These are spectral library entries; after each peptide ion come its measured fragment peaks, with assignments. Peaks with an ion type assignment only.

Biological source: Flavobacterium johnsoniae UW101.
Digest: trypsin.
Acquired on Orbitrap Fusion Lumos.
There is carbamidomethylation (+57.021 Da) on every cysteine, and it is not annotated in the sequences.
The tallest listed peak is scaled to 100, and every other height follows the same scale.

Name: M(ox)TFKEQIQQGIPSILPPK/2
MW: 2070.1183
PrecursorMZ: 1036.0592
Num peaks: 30
185.0908 4 b2-CH4SO
195.1116 3 internal-PP
226.1535 6 y2-H2O
244.1642 35 y2
249.0890 8 b2
276.1692 5 internal-FK
280.1640 6 internal-IPS-H2O
298.1746 7 internal-IPS
323.2061 6 y3-H2O
341.2165 100 y3
396.1565 4 b3
411.2578 4 internal-IPSI
427.2274 3 internal-IQQG
454.3001 6 y4
589.2944 4 b5-CH4SO
604.2887 4 b10 2+
653.2930 3 b5
717.3522 4 b6-CH4SO
751.4669 14 y7
781.3506 4 b6
830.4340 2 b7-CH4SO
894.4321 4 b7
921.5704 2 y9
1022.4913 3 b8
1143.5729 2 b10-CH4SO
1160.6631 2 y11-NH3
1177.6827 2 y11
1207.5643 2 b10
1256.6533 5 b11-CH4SO
1320.6521 5 b11
Probability: 99%